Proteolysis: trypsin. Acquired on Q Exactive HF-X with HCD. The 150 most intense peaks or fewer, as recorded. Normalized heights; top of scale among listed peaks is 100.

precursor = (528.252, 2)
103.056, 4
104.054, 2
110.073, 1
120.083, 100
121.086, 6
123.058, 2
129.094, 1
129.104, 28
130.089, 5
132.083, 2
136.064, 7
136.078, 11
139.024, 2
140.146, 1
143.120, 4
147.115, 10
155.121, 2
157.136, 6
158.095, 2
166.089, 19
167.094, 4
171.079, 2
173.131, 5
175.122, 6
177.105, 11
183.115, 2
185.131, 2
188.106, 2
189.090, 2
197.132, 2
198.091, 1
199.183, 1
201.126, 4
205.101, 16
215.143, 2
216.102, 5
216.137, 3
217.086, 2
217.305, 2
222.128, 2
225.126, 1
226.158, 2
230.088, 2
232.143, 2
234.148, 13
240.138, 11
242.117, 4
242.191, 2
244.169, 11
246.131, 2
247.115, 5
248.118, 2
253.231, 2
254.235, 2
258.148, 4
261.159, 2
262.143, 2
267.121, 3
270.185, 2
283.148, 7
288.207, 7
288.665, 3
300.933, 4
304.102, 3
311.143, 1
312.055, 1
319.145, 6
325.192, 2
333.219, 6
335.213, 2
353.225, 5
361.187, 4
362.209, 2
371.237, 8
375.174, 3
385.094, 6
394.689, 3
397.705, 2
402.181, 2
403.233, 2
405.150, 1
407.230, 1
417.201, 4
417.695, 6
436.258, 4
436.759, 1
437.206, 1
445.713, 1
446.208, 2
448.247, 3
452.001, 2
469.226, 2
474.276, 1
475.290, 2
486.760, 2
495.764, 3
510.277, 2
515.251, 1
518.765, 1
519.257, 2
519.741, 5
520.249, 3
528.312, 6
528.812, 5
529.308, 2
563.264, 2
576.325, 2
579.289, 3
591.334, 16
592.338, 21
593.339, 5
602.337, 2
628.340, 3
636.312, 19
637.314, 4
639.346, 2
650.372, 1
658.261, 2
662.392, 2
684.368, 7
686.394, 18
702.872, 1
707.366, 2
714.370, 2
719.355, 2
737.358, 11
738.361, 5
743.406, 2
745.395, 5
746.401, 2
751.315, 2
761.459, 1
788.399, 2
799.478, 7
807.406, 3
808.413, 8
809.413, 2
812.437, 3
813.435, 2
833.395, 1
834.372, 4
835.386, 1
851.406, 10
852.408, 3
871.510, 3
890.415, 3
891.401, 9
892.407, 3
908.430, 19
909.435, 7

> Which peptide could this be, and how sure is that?
FGNTGMDVSK
ID confidence: confident

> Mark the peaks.
imm(M) 104.05
imm(F) 120.08
imm(F) iso1 121.09
y1-H2O 129.10
y1-NH3 130.09
y1 147.12
a2 177.11
int NT-CO 188.11
int NT-H2O 198.09
b2 205.10
int NT 216.10
y2-H2O 216.14
y2 234.15
int GMD 304.10
b3 319.15
y3 333.22
b4-H2O 402.18
int TGMD 405.15
y8-H2O++ 417.20
y8-NH3++ 417.70
y9-H2O++ 445.71
y9-NH3++ 446.21
y4 448.25
parent-NH3++ 519.74
y5 579.29
y6 636.31
y6 iso1 637.31
y7-H2O 719.36
y7 737.36
y7 iso1 738.36
y8-H2O 833.40
y8-NH3 834.37
y8 851.41
y8 iso1 852.41
y9-H2O 890.42
y9-NH3 891.40
y9-NH3 iso1 892.41
y9 908.43
y9 iso1 909.44

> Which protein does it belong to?
Aldo/keto reductase (CNY62_11920, A0A1D2KZR4, Brochothrix thermosphacta), residues 6 to 15 (other genes whose proteins hold it: 1).